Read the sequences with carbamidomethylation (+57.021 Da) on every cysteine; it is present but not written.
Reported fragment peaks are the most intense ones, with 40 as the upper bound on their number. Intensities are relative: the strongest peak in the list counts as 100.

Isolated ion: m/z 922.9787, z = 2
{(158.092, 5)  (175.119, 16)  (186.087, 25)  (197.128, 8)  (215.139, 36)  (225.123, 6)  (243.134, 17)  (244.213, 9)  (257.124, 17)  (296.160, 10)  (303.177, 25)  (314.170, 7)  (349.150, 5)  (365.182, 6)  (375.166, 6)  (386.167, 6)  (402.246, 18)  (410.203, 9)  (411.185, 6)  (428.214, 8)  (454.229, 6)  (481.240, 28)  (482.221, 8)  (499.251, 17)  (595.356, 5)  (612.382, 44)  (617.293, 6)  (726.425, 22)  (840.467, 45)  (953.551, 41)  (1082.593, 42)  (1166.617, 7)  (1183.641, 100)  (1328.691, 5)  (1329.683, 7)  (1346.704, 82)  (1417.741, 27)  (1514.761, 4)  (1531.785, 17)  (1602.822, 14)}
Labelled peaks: 175.12 (y1), 303.18 (y2), 402.25 (y3), 612.38 (y5), 726.43 (y6), 840.47 (y7), 953.55 (y8), 1082.59 (y9), 1183.64 (y10), 1346.70 (y11), 1417.74 (y12), 1531.79 (y13), 1602.82 (y14), 243.13 (b2), 314.17 (b3), 428.21 (b4), 499.25 (b5), 158.09 (y1-NH3), 595.36 (y5-NH3), 1166.62 (y10-NH3), 1328.69 (y11-H2O), 1329.68 (y11-NH3), 1514.76 (y13-NH3), 225.12 (b2-H2O), 296.16 (b3-H2O), 410.20 (b4-H2O), 411.19 (b4-NH3), 481.24 (b5-H2O), 482.22 (b5-NH3), 215.14 (a2), 186.09 (int. AN), 257.12 (int. ANA), 349.15 (int. NAY)
Match: EIANAYTELNNPIVQR
ID confidence: 99%
Other candidates: n/a
Mods: none | Elemental formula: C80H129N23O27 | Calculated monoisotopic mass: 1843.9428 Da | Mass error: +0.0 ppm | Explained intensity: 94% | Bond coverage: 13 of 15 | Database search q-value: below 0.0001 | Protein: Lysine--tRNA ligase (EHI_047810, C4M7X2) | Protein positions: 480-495 | Measured neutral mass: 1843.943 Da | Residues whose order the peaks leave open: E1-I2, P12-I13

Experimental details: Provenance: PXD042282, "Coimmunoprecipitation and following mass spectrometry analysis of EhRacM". Sample organism: Entamoeba histolytica HM-1:IMSS. Experimental condition: strain: HM-1:IMSS; material: trophozoites; genotype: empty vector (pEhEx-HA mock); treatment: DSP crosslinking; medium: BIS medium; extract: anti-HA co-immunoprecipitation eluate. The digestion used trypsin. The peptides were measured on Orbitrap Fusion Lumos.